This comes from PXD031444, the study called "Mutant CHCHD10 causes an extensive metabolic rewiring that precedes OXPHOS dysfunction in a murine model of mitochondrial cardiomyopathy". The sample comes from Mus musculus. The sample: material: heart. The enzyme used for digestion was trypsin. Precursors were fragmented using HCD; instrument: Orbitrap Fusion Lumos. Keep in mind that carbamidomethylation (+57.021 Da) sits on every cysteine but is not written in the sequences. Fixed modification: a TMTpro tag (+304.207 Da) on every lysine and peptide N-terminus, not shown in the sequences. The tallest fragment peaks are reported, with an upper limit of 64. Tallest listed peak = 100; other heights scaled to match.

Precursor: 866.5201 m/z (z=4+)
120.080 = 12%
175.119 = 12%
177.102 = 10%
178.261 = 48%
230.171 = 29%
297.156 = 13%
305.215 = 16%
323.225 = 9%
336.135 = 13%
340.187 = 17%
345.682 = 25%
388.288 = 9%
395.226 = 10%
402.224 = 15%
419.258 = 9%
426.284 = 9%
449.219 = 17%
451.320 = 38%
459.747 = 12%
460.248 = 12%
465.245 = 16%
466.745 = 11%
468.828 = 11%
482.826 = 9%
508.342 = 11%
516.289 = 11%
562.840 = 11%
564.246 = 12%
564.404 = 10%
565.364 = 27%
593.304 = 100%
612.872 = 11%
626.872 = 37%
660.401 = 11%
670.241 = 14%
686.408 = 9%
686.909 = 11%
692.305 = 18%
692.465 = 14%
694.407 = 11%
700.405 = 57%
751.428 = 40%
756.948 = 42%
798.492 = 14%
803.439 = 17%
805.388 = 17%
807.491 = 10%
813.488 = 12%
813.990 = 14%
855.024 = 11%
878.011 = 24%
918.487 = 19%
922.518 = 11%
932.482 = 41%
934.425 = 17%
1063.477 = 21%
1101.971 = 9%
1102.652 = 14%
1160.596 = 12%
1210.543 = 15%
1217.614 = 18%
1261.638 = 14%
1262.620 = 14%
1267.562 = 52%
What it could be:
1) KNICQFLIEIGLAKDDQLK [99%]
Modifications: only the fixed ones
Theoretical neutral mass: 3462.0426 Da
Bond coverage: 14 of 18
Taxon: Mus musculus
Observed mass: 3462.051 Da
Residues whose order the peaks leave open: K1-N2, G11-K14
Annotated peaks:
- b6²⁺, 700.405
- b7²⁺, 756.948
- y1, 451.320
- b5²⁺, 626.872
- b9²⁺, 878.011
- tag ion, 305.215
- y9²⁺, 798.492
- y3, 692.465
- b8²⁺ isotope, 813.990
- b8²⁺, 813.488
- imm F, 120.080
- y5, 922.518
- b4²⁺, 562.840
- y10²⁺, 855.024
- y2, 564.404
- y4, 807.491
- b3²⁺, 482.826
- b2²⁺, 426.284